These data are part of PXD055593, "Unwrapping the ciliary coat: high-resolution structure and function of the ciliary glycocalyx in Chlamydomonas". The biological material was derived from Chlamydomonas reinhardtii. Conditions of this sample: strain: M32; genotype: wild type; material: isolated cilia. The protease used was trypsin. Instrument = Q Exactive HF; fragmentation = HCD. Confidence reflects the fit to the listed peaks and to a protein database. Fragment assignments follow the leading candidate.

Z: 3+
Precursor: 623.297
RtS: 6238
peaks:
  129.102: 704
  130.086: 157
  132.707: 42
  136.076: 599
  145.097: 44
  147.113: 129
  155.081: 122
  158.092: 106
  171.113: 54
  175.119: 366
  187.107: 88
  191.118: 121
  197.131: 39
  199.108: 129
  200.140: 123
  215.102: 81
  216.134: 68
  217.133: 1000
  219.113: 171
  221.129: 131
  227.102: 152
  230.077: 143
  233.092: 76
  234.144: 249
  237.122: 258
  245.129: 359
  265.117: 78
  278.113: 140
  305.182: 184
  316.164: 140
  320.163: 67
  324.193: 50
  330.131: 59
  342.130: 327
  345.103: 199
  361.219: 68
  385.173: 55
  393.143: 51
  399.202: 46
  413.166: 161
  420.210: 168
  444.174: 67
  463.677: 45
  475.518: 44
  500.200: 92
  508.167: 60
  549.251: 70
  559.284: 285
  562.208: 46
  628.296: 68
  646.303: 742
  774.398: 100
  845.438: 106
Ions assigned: 147.113 y1+ +K, 234.144 y2+ +S, 305.182 y3+ +A, 420.210 y4+ +D, 549.251 y5+ +E, 646.303 y6+ +P, 774.398 y7+ +K, 845.438 y8+ +A, 245.129 b2+ +PF, 316.164 b3+ +A, 129.102 y1-H2O+, 130.086 y1-NH3+, 216.134 y2-H2O+, 628.296 y6-H2O+, 399.202 b4-H2O+, 217.133 a2+, 171.113 int VA, 187.107 int DV-CO, 191.118 int FA-CO, 199.108 int PE-CO, 200.140 int AK, 215.102 int DV, 219.113 int FA, 227.102 int PE, 230.077 int ND, 237.122 int TY-CO, 265.117 int TY, 278.113 int YN, 320.163 int FAT, 330.131 int DDV, 342.130 int PED, 345.103 int NDD, 393.143 int YND, 413.166 int PEDA, 444.174 int NDDV, 500.200 int PEDAS, 508.167 int YNDD, 136.076 imm(Y)
Sequences that fit:
1. PFATYNDDVAKPEDASK, 0.99
PTMs: none
Chemical formula: C82H122N20O30
Matched intensity: 83%
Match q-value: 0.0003
Measured neutral mass: 1866.869 Da
Peptide ends: one end was not made by the enzyme